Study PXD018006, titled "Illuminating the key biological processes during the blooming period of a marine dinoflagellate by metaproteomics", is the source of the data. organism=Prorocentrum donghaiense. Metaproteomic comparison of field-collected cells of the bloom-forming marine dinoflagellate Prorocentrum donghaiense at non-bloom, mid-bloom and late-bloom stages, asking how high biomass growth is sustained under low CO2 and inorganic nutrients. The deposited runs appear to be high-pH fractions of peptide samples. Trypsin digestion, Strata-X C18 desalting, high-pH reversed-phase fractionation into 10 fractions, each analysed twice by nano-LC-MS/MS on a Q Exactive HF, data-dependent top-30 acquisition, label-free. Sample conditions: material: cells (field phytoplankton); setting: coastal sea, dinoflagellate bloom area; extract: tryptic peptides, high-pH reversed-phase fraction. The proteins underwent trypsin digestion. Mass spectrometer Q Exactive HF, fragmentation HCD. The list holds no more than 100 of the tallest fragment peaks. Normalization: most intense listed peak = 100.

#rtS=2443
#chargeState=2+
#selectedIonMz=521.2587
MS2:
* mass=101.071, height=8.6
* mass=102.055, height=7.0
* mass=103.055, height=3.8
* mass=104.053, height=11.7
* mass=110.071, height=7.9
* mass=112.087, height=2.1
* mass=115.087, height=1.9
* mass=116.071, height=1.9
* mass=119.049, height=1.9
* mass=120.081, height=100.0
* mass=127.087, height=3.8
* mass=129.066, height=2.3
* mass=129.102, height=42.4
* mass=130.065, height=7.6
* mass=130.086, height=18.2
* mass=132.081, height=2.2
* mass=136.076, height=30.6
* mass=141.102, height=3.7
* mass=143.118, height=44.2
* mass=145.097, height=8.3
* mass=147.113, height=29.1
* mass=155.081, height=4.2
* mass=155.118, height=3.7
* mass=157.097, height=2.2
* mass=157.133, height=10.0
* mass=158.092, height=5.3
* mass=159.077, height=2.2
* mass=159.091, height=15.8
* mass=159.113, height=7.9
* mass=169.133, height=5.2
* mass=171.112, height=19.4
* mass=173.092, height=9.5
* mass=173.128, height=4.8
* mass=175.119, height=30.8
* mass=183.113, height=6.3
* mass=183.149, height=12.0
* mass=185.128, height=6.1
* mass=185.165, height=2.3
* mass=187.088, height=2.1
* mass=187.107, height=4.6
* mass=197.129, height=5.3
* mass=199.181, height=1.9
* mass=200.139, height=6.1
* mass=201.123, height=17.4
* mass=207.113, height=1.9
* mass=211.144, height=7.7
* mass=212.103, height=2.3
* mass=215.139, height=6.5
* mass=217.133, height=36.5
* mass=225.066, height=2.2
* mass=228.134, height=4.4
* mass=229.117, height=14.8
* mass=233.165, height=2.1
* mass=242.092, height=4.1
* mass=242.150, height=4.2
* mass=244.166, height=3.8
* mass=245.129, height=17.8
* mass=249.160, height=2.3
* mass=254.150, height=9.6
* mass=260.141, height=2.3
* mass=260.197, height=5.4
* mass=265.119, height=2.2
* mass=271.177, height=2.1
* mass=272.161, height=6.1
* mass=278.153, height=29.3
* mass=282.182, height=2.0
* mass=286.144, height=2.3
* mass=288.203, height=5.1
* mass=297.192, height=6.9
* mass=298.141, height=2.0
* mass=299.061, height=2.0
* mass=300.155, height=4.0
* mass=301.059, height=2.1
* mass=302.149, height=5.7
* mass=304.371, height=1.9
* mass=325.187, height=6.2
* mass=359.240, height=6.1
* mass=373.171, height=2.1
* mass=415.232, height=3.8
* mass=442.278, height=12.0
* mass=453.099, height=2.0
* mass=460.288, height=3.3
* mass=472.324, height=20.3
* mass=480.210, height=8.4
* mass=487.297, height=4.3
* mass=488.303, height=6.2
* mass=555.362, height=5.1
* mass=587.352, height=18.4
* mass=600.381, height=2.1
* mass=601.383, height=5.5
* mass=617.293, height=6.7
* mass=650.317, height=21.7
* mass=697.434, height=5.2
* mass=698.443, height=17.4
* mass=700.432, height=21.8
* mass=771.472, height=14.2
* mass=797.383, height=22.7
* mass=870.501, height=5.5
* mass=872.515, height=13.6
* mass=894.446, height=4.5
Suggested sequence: FPFGISDMK
How sure: very strong
Other contenders: nothing close
Mods: none; Chemical formula: C49H72N10O13S; Calculated mass: 1040.5001 Da; Mass error: +2.6 ppm; Share of listed intensity explained: 38%; Bond coverage: 6 of 8; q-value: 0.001; Order taken from the database: G4-I5, S6-D7
Peak assignments: 147.113 y_1, 278.153 y_2, 480.210 y_4, 650.317 y_6, 797.383 y_7, 894.446 y_8, 245.129 b_2, 129.102 y_1-H2O, 130.086 y_1-NH3, 260.141 y_2-H2O, 217.133 a_2, 302.149 internal PFG, 373.171 internal GISD, 415.232 internal PFGI, 617.293 internal PFGISD, 104.053 imm M, 120.081 imm F